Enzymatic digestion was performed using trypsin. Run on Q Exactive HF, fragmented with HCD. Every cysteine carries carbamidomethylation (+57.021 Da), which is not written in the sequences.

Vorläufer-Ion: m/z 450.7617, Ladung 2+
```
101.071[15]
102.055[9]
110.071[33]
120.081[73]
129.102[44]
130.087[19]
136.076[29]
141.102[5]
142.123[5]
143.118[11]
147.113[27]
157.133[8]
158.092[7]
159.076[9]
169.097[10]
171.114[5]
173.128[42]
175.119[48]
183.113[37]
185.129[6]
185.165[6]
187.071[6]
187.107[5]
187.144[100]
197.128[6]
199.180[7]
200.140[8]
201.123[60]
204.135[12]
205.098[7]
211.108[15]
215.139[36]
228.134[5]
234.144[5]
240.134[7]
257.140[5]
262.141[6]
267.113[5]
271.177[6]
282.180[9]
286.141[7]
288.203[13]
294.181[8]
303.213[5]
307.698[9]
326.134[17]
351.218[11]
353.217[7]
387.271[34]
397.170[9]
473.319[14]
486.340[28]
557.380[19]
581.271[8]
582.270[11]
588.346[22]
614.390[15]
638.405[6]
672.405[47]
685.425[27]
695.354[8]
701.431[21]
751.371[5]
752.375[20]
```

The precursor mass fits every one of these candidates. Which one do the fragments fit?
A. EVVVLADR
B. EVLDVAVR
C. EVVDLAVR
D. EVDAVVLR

Selected: D, EVDAVVLR. Per candidate, the matched b and y ions number 2 for A, 2 for B, 2 for C and 6 for D.

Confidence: high
What each peak is: 201.123 -> a2, 175.119 -> y1, 672.405 -> y6, 387.271 -> y3, 486.340 -> y4, 557.380 -> y5, 326.134 -> b3-H2O, 211.108 -> b2-H2O, 288.203 -> y2, 102.055 -> a1, 397.170 -> b4-H2O, 286.141 -> int VDA, 158.092 -> y1-NH3, 271.177 -> y2-NH3